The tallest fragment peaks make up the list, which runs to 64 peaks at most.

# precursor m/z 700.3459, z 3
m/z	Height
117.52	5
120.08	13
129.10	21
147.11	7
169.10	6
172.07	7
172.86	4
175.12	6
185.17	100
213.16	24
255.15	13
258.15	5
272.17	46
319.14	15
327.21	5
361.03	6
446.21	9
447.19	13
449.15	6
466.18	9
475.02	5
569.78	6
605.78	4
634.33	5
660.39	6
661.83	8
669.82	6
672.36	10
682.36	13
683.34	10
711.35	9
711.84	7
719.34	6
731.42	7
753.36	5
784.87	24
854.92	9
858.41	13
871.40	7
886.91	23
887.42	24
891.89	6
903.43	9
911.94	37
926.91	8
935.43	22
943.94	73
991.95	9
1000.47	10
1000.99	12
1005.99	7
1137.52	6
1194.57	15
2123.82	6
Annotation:
  147.11 y(1)
  1137.52 y(10)
  1194.57 y(11)
  711.35 y(13)^2
  784.87 y(14)^2
  858.41 y(15)^2
  886.91 y(16)^2
  943.94 y(17)^2
  1000.47 y(18)^2
  213.16 b(2)
  327.21 b(3)
  129.10 y(1)-H2O
  258.15 y(2)-H2O
  854.92 y(16)-CH4SO^2
  911.94 y(17)-CH4SO^2
  935.43 y(17)-NH3^2
  991.95 y(18)-NH3^2
  903.43 b(17)-H2O^2
  185.17 a(2)
  172.07 internal-NG
  319.14 internal-NGF
  120.08 immonium F
Top hit: VINGFM[+15.9949]VQGGGMDKNMKEK
Conf.: 0.65
Lower-ranked matches: VINGFMVQGGGMDKNM[+15.9949]KEK (0.20); VINGFMVQGGGM[+15.9949]DKNMKEK (0.15)
The fragments leave the site open.
Protein match: Peptidyl-prolyl cis-trans isomerase (C3Y92_08645, A0A4P6I0N0)
Precursor neutral mass: 2098.016 Da

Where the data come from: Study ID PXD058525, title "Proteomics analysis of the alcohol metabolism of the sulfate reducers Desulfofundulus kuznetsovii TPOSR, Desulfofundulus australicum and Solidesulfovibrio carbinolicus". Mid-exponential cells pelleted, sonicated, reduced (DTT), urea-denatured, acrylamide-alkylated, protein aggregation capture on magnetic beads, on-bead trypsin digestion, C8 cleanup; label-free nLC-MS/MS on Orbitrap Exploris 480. The sample: material: cells; genotype: wild type; treatment: electron donor: ethanol; dose: 20 mM; medium: sulfate basal medium with cobalt and vitamin B12; time: mid-exponential phase. Cleavage enzyme: trypsin. Instrument and fragmentation method: Orbitrap Exploris 480, HCD.